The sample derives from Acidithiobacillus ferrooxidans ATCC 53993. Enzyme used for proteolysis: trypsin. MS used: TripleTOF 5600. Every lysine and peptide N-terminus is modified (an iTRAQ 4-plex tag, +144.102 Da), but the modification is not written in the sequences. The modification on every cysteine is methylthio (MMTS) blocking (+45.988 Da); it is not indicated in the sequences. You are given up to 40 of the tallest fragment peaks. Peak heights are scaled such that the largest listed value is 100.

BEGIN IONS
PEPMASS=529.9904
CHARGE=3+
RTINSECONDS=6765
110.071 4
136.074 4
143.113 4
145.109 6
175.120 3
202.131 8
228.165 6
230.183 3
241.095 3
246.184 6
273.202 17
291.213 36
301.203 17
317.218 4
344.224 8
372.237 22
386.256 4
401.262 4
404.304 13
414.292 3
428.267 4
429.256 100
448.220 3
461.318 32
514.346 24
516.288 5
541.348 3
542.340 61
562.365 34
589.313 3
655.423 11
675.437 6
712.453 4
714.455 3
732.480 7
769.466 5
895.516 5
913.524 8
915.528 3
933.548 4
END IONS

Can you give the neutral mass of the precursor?
1586.949 Da, where the mass equals 3 times (m/z − 1.00728).

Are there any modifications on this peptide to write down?
No.

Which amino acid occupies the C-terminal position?
K (lysine).

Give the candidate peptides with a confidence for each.
1. GVAGIIGGSGLTGLK (99%)

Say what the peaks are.
intact tag 145.109 | b1 202.131 | a2 273.202 | y1 291.213 | b2 301.203 | b3 372.237 | a4 401.262 | y2 404.304 | b4 429.256 | y3 461.318 | a5 514.346 | b5 542.340 | y4 562.365 | b6 655.423 | b7 712.453 | y6-H2O 714.455 | y6 732.480 | b8 769.466 | b10-H2O 895.516 | b10 913.524 | y9-H2O 915.528 | y9 933.548

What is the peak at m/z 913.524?
The m/z 913.524 peak is b10, meaning the first 10 residues (GVAGIIGGSG), charge 1+.

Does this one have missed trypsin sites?
No missed sites.

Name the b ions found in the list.
b1, b2, b3, b4, b5, b6, b7, b8 and b10.